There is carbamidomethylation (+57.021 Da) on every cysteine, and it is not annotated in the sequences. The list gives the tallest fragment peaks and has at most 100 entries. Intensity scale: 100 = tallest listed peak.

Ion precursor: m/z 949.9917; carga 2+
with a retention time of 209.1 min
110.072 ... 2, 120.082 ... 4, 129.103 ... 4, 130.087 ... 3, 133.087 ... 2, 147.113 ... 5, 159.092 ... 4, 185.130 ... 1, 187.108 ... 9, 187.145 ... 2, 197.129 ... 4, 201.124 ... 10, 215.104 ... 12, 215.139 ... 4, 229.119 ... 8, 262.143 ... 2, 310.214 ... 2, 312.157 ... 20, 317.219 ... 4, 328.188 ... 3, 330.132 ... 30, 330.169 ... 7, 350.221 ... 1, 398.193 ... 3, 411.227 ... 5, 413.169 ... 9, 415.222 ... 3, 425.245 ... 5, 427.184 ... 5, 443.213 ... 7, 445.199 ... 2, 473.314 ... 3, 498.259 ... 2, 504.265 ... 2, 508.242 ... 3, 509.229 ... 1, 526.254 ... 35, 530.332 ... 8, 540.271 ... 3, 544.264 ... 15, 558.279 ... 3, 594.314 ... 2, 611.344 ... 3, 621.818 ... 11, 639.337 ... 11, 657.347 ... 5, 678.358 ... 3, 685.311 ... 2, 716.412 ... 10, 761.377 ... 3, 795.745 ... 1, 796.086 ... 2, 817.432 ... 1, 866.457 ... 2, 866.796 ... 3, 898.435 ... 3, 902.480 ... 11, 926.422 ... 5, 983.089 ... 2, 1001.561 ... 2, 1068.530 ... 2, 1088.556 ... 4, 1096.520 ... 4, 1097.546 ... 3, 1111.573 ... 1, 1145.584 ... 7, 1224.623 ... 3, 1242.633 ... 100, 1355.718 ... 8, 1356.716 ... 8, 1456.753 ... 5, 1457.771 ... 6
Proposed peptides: {"DVDLTLPGWGEWGGVGLK": "firm, 99%"}
Molecular formula: C88H131N21O26 | Monoisotopic mass: 1897.9574 Da | Error: +6.0 ppm | Bond coverage: 13 of 17 | Precursor neutral mass: 1897.969 Da
Peak labels:
y12	1242.633
b5-H2O	526.254
b3	330.132
int DLT-H2O	312.157
b5	544.264
b2	215.104
b6-H2O	639.337
y12^2	621.818
y9	902.480
y7	716.412
int DL-CO	201.124
a2	187.108
y13+i	1356.716
y13	1355.718
y6	530.332
int DL	229.119
b4	443.213
y11	1145.584
int DLT	330.169
y14	1456.753
b6	657.347
y1	147.113
y10	1088.556
y3	317.219
immonium W	159.092
int LT-H2O	197.129
y1-H2O	129.103
int LT	215.139
y13^2	678.358
int VDL	328.188
y1-NH3	130.087
a4	415.222
y12-H2O	1224.623
y5	473.314
int LT-CO	187.145

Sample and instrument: The sample was sourced from Homo sapiens. Sample conditions: method: Q Exactive, LC-MS/MS. Proteins were cut into peptides with trypsin. The fragmentation method was HCD.